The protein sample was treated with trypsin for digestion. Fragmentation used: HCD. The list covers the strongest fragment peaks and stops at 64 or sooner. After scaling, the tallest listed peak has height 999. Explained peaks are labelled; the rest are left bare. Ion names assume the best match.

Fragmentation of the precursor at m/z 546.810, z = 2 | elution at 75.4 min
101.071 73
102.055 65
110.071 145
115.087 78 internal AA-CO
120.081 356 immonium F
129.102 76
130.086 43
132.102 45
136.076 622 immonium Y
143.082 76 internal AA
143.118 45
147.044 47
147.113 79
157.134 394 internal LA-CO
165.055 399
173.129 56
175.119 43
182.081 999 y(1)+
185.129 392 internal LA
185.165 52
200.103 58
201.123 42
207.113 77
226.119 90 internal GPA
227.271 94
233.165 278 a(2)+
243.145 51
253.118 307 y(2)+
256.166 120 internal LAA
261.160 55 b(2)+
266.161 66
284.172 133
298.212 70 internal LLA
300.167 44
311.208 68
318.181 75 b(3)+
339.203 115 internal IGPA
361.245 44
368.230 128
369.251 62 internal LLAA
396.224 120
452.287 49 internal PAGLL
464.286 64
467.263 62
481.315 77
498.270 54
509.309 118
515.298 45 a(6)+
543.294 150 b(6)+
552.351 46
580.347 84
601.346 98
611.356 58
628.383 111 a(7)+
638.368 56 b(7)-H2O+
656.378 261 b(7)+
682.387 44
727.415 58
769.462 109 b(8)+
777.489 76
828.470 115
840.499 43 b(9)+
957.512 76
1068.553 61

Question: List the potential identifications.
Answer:
* FIGPAGLLAAY | near certain

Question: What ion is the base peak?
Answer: The ion observed at m/z 182.081 is y(1)+. It represents the last residue (Y), charge 1+.